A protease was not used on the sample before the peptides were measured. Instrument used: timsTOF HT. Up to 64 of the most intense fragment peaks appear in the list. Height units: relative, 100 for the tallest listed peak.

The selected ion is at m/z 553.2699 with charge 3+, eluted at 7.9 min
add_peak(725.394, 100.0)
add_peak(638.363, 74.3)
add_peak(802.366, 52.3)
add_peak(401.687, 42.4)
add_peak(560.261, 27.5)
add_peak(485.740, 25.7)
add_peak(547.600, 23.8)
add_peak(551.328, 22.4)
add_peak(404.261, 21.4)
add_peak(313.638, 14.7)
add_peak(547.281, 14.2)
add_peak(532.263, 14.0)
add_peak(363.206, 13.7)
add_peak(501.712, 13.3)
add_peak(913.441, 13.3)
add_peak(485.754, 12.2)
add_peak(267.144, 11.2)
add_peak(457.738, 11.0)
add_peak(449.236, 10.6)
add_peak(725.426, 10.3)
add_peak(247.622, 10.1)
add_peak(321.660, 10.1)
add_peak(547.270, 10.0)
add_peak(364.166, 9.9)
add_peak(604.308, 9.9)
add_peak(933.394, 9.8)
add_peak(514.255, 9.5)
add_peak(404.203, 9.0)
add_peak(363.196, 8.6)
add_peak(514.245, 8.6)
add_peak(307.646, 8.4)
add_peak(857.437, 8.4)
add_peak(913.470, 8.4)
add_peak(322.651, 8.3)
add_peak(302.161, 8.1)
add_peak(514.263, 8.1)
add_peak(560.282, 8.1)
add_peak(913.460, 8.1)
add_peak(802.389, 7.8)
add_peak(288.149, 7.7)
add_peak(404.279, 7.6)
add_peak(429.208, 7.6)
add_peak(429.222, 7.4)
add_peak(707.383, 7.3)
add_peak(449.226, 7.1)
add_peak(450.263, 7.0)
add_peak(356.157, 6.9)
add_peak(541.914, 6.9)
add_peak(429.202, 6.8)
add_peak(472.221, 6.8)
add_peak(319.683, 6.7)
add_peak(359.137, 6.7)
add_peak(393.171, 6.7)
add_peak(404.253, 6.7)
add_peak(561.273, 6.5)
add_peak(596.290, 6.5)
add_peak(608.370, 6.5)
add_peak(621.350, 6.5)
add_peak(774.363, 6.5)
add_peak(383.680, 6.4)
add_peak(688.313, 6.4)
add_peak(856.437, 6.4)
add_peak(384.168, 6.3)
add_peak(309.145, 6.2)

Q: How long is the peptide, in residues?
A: The peptide has 16 residues.

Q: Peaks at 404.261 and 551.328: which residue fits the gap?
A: Peak-to-peak difference 147.067; matches phenylalanine (F), residue mass 147.068.

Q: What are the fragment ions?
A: [(725.394, "y6"), (638.363, "y5"), (802.366, "b9"), (401.687, "b9++"), (560.261, "b5"), (485.740, "y9++"), (547.600, "prec-NH3+++"), (551.328, "y4"), (404.261, "y3"), (532.263, "a5"), (501.712, "b11-H2O++"), (547.270, "prec-H2O+++"), (364.166, "b8-H2O++"), (933.394, "b10"), (514.255, "y10++"), (363.196, "y6++"), (913.460, "y8"), (288.149, "b2"), (429.222, "RGSQ internal"), (707.383, "y6-H2O"), (319.683, "y5++"), (393.171, "b9-NH3++"), (774.363, "a9"), (688.313, "b7"), (856.437, "y7")]

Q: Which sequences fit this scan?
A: MRGSQAGGGMSSFKTR
Confidence in the match: almost certain

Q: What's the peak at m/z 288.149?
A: The signal at m/z 288.149 corresponds to b2, namely the first 2 residues (MR), charge 1+.